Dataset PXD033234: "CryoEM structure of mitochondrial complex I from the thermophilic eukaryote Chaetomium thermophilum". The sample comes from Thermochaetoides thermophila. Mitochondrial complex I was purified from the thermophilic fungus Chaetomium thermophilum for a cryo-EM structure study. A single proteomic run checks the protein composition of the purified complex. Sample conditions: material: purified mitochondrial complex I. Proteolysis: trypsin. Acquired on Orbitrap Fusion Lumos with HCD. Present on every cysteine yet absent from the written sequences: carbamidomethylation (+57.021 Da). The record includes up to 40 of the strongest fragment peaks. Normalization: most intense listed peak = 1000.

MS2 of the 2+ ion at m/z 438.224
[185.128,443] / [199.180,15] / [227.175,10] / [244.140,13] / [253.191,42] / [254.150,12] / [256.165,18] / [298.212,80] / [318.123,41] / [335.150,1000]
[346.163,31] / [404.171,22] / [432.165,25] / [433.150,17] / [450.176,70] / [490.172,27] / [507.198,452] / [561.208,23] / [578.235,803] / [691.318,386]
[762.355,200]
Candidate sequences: {"LAIAGN[Deamidated]CR": "confident, 99%"}
PTMs: deamidation on N6
Elemental formula: C35H62N12O12S
Explained intensity: 97%
Backbone bonds with an ion: 6 of 7
Source protein: NADH-ubiquinone oxidoreductase 78 kDa subunit, mitochondrial (CTHT_0005960, G0RYA1)
Organism: Chaetomium thermophilum
Stretches of unproven order: C7-R8
Assigned peaks: y2 (335.150), y3 (450.176), y4 (507.198), y5 (578.235), y6 (691.318), y6²⁺ (346.163), y7 (762.355), b2 (185.128), b3 (298.212), y2-NH3 (318.123), y3-H2O (432.165), y3-NH3 (433.150), y4-NH3 (490.172), y5-NH3 (561.208), AIA internal (256.165)